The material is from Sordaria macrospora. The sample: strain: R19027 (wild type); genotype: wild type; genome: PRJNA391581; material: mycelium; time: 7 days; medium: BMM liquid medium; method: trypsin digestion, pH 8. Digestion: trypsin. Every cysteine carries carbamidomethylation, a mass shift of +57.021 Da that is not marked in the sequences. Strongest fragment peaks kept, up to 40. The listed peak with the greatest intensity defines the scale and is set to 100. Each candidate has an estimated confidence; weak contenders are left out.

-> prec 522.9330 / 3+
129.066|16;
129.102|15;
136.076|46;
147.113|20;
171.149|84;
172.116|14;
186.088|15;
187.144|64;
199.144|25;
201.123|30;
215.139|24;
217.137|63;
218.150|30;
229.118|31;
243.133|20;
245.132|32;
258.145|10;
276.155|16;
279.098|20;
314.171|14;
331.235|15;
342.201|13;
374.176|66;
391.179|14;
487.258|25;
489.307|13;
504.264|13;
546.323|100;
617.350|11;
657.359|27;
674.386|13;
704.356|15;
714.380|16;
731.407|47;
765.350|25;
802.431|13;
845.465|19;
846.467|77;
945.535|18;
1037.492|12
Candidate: MLEIYDAGQGGTLAK
How sure: high
Chemical formula: C68H111N17O23S | Theoretical neutral mass: 1565.7759 Da | Intensity explained: 65% | Backbone bonds with an ion: 11 of 14 | Protein match: Uncharacterized protein (SMACR_04390, A0A8S8ZSW1) | Species: Sordaria macrospora | Residues the ladder does not order: M1-L2, Y5-D6, G11-T12
Peak assignments:
129.066|16 internal AG;
129.102|15 y1-H2O;
136.076|46 immonium Y;
147.113|20 y1;
171.149|84 none;
172.116|14 none;
186.088|15 internal GQ;
187.144|64 internal TL-CO;
199.144|25 none;
201.123|30 y2-NH3;
215.139|24 internal TL;
217.137|63 a2;
218.150|30 y2;
229.118|31 none;
243.133|20 internal LE;
245.132|32 b2;
258.145|10 none;
276.155|16 none;
279.098|20 internal YD;
314.171|14 none;
331.235|15 y3;
342.201|13 none;
374.176|66 b3;
391.179|14 none;
487.258|25 b4;
489.307|13 y5;
504.264|13 none;
546.323|100 y6;
617.350|11 none;
657.359|27 y7-NH3;
674.386|13 y7;
704.356|15 none;
714.380|16 y8-NH3;
731.407|47 y8;
765.350|25 b6;
802.431|13 none;
845.465|19 none;
846.467|77 none;
945.535|18 none;
1037.492|12 none
Looks chimeric with: VVDLLLDEK/2 at m/z 522.30, with b2 199.144, y2 276.155, b3 314.171, y4 504.264, y5 617.350, y7 845.465